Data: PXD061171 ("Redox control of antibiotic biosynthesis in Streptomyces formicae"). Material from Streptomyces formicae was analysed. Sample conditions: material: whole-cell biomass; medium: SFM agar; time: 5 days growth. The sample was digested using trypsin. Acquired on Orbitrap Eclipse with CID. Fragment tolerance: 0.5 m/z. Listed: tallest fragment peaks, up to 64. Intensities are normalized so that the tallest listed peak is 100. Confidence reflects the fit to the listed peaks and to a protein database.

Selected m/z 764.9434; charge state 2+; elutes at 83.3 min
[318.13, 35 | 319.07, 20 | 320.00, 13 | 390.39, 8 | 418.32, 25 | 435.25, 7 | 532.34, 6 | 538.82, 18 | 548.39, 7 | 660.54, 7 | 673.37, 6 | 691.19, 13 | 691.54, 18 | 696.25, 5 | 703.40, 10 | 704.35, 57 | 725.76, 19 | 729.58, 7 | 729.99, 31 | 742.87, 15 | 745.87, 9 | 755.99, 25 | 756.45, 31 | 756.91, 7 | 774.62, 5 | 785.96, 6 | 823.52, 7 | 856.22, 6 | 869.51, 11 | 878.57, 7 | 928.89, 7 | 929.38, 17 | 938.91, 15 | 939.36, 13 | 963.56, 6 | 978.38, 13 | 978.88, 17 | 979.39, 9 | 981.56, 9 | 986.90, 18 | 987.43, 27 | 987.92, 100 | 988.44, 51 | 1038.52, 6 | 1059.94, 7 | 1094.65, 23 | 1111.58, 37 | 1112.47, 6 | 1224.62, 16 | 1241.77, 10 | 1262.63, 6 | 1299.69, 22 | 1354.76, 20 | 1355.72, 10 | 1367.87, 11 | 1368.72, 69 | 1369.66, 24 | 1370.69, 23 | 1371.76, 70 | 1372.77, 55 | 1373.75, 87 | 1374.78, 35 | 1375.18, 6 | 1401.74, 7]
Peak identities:
435.25 y(3)
548.39 y(4)
869.51 y(7)
1111.58 y(9)
418.32 b(1)
532.34 b(2)
660.54 b(3)
823.52 b(4)
981.56 b(6)
1094.65 b(7)
1241.77 b(8)
1354.76 b(9)
963.56 b(6)-H2O
1224.62 b(8)-NH3
390.39 a(1)
755.99 prec-H2O 2+
1112.47 y(9) M+1
1355.72 b(9) M+1
First choice: (tmtpro)-LNQYGTIFLR
Posterior probability: 99%
Modifications: a TMTpro tag on the N-terminus | Monoisotopic mass: 1527.8734 Da | Bonds covered: 8 of 9 | Source protein: Hydrogen peroxide-inducible genes activator (KY5_7634c, A0A291QM79) | Residues whose order the peaks leave open: G5-T6